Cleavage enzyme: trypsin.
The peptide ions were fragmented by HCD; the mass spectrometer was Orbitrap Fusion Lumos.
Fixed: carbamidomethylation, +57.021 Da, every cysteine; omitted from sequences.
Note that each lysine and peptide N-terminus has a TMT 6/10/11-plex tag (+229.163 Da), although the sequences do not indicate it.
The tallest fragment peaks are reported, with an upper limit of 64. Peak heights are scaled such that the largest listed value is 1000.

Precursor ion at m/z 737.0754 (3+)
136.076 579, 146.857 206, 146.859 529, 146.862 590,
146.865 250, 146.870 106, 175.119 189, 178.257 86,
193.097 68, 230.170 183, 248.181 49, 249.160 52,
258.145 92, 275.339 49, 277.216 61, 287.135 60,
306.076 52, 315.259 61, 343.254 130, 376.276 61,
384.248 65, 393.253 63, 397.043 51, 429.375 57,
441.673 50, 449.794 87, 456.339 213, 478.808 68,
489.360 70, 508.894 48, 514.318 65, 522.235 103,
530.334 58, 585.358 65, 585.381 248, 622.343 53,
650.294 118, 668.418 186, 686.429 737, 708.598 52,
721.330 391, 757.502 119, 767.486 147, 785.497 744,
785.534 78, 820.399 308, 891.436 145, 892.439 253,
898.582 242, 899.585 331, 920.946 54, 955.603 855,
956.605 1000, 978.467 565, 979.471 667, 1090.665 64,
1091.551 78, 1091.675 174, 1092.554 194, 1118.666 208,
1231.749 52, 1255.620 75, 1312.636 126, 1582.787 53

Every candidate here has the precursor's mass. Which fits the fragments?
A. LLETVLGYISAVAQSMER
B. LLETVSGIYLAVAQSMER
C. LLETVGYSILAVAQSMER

Select A (LLETVLGYISAVAQSMER). b and y ions that find a matching peak: 17 for A, 11 for B and 11 for C.

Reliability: confident
Fragment assignments:
956.605 b7 13C
955.603 b7
785.497 b5
686.429 b4
979.471 y9 13C
136.076 immonium Y
978.467 y9
721.330 y6
820.399 y7
585.381 b3
898.582 b6
456.339 b2
1118.666 b8
175.119 y1
668.418 b4-H2O
230.170 intact tag
767.486 b5-H2O
891.436 y8
343.254 b1
757.502 a5
650.294 y5
522.235 y4
258.145 int(SAV)
1091.551 y10
1090.665 a8
315.259 a1
287.135 y2-NH3
1231.749 b9